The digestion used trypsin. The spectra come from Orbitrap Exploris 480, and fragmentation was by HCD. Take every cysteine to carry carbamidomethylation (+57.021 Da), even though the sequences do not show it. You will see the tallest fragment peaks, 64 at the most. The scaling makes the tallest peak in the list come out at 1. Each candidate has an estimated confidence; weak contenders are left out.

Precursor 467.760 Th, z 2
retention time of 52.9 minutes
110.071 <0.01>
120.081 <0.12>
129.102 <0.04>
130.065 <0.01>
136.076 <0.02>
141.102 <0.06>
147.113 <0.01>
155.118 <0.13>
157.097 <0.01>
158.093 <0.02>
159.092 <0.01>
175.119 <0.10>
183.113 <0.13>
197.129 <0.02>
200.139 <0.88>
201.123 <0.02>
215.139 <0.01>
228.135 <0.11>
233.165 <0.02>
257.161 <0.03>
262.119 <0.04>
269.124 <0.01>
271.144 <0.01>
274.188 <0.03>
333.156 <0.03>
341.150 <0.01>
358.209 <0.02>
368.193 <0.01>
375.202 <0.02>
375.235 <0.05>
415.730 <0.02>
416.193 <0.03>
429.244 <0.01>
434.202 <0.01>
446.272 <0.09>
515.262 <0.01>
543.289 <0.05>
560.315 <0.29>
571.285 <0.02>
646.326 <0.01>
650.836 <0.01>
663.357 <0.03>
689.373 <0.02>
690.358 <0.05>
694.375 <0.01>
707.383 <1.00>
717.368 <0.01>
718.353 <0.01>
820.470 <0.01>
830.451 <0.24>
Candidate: NIFNATVR
Probability: 99%
Not ruled out: none close
Modifications: none | Calculated monoisotopic mass: 933.5032 Da | Share of listed intensity explained: 79% | Bonds covered: 7 of 7 | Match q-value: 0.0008
Matched peaks: 120.081 is imm(F), 158.093 is y(1)-NH3, 175.119 is y(1), 183.113 is int TV-H2O, 200.139 is a(2), 201.123 is int TV, 228.135 is b(2), 257.161 is y(2)-NH3, 262.119 is int FN, 274.188 is y(2), 333.156 is int FNA, 358.209 is y(3)-NH3, 375.202 is b(3), 375.235 is y(3), 429.244 is y(4)-NH3, 434.202 is int FNAT, 446.272 is y(4), 543.289 is y(5)-NH3, 560.315 is y(5), 689.373 is y(6)-H2O, 690.358 is y(6)-NH3, 707.383 is y(6), 820.470 is y(7)